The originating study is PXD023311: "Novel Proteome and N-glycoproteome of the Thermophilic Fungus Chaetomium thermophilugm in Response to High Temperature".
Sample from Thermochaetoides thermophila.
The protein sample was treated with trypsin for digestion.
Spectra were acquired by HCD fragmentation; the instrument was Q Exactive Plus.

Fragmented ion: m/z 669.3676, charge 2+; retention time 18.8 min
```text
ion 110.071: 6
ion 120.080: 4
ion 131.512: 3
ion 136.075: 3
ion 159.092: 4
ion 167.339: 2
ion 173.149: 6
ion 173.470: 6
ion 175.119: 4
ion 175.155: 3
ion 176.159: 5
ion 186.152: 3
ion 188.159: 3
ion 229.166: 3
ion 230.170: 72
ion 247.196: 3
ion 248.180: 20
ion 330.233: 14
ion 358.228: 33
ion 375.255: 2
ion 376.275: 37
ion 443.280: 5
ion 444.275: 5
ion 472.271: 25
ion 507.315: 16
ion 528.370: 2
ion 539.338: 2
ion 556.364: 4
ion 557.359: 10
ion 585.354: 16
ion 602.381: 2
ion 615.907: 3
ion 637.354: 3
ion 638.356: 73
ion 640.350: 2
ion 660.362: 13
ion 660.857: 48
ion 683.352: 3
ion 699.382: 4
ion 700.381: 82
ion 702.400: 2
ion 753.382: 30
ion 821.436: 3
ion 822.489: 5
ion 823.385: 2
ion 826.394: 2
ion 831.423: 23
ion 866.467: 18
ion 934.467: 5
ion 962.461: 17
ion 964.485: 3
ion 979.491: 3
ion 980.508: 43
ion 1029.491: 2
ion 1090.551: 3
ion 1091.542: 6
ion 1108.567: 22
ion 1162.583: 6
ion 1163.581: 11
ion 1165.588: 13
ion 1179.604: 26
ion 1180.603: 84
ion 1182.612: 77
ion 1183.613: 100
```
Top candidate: (tmt)-QNLDMMK(tmt), probability 99%
Elemental formula: C51[13C]8H102N12[15N]2O16S2; Protein: Complex 1 LYR protein domain-containing protein (CTHT_0012290, G0S144); Taxon: Chaetomium thermophilum; Precursor neutral mass: 1336.721 Da; Residues the ladder does not order: none
Labelled peaks:
ion	m/z
b4	700.381
y3	638.356
tag ion	230.170
prec-NH3++	660.857
y6	980.508
y1	376.275
b1	358.228
y4	753.382
b2	472.271
b5	831.423
y5	866.467
b6	962.461
b3	585.354
y2	507.315
a1	330.233
prec-H2O++	660.362
a3	557.359
a2	444.275
a6	934.467
b4-NH3	683.352